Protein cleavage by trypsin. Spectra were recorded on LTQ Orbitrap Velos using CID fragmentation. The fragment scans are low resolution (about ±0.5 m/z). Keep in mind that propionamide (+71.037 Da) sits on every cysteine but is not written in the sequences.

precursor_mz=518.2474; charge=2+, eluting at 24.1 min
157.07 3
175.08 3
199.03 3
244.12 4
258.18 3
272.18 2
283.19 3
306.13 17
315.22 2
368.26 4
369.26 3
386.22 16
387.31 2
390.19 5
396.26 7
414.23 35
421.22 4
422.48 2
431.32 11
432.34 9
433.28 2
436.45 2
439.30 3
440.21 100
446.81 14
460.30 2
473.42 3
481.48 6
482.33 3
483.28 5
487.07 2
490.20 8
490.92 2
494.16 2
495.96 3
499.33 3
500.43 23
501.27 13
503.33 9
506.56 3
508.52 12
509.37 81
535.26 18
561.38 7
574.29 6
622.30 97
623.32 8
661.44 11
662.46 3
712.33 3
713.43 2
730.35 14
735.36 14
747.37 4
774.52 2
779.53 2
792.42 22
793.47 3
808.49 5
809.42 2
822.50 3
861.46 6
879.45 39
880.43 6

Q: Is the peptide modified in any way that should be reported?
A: No, none.

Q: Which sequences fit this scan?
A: GVSGLSNDMR (prob. 0.99)

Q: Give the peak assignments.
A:
- 157.07: b2
- 175.08: y1
- 244.12: b3
- 283.19: b4-H2O
- 306.13: y2
- 386.22: a5
- 396.26: b5-H2O
- 414.23: b5
- 421.22: y3
- 431.32: y8-H2O^2
- 440.21: y8^2
- 483.28: b6-H2O
- 509.37: p-H2O^2
- 535.26: y4
- 622.30: y5
- 623.32: y5+i
- 712.33: b8-H2O
- 730.35: b8
- 735.36: y6
- 792.42: y7
- 793.47: y7+i
- 879.45: y8
- 880.43: y8+i

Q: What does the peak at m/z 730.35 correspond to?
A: At m/z 730.35 the ion is b8, which denotes the first 8 residues (GVSGLSND), charge 1+.

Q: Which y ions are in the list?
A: y1, y2, y3, y4, y5, y6, y7 and y8.